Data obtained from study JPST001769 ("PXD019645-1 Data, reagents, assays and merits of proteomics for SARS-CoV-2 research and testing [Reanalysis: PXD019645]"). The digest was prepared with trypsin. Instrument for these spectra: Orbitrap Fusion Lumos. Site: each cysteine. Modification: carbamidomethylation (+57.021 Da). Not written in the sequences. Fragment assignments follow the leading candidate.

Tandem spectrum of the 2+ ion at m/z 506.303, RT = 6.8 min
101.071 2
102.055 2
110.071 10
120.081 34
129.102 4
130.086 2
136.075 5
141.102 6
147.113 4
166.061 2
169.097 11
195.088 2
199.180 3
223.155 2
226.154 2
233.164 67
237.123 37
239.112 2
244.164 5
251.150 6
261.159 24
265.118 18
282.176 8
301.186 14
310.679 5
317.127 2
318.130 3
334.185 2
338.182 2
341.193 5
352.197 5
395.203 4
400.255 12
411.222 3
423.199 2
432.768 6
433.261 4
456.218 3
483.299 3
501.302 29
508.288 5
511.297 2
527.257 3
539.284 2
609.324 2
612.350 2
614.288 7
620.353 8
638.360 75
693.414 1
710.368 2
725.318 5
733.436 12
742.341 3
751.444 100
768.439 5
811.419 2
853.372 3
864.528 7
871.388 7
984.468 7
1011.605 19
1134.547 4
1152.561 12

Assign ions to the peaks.
751.44 [y7], 638.36 [y6], 233.16 [a2], 120.08 [imm. F], 501.30 [y5], 261.16 [b2], 301.19 [y3], 400.26 [y4], 733.44 [y7-H2O], 110.07 [imm. H], 620.35 [y6-H2O], 864.53 [y8], 251.15 [internal IH], 432.77 [y8++], 244.16 [y2], 352.20 [internal IHT], 768.44 [b7], 310.68 [y6-H2O++], 395.20 [internal HTVG], 147.11 [y1], 129.10 [y1-H2O], 511.30 [b4], 612.35 [b5], 239.11 [internal HT], 334.19 [internal IHT-H2O], 226.15 [y2-H2O], 223.16 [internal IH-CO], 338.18 [internal HTV], 130.09 [y1-NH3], 693.41 [b6-H2O]

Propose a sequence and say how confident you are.
FIIHTVGPK [0.99]

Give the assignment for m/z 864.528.
The ion y8 accounts for m/z 864.528: the last 8 residues (IIHTVGPK), charge 1+.

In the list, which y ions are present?
y1, y2, y3, y4, y5, y6, y7 and y8.